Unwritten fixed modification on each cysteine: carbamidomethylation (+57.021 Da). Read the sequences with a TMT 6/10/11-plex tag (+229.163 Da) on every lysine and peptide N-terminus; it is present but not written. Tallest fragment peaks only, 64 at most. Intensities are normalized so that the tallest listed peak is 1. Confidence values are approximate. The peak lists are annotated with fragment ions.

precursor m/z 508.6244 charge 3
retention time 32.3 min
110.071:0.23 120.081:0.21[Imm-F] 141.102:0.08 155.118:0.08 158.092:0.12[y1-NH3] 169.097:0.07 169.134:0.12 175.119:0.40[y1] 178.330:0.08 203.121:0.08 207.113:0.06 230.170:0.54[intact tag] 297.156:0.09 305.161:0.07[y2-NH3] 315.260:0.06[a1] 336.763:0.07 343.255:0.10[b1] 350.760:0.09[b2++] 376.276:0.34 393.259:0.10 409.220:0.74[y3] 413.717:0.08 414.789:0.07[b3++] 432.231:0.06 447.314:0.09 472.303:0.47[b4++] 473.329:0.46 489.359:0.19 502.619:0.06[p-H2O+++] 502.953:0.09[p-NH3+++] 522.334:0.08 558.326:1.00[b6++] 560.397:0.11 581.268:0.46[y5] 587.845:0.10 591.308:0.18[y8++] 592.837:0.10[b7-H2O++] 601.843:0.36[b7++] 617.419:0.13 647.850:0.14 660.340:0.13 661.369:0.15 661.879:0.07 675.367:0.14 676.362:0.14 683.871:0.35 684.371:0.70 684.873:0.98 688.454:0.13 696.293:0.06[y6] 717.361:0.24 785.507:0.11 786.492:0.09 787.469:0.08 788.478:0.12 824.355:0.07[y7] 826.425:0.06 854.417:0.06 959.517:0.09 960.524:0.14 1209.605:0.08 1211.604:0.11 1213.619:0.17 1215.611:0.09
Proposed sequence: LKQDGDSFR [near certain, 99%]
PTMs: only the fixed ones | Chemical formula: C61[13C]8H112N16[15N]2O20 | Precursor mass error: +0.3 ppm | Explained intensity: 43% | Cleavages seen: 7 of 8 | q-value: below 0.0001 | Species: Homo sapiens | Neutral mass: 1522.851 Da

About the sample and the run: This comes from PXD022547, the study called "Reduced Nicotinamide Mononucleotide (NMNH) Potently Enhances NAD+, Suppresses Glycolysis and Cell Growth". Species: Homo sapiens. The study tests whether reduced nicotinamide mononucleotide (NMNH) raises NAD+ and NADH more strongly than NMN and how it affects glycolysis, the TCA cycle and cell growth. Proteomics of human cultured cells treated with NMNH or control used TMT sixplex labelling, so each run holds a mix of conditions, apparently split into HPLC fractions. Sample conditions: material: cultured cells. Proteins were cut into peptides with trypsin. Spectra from Orbitrap Fusion Lumos, fragmentation method HCD.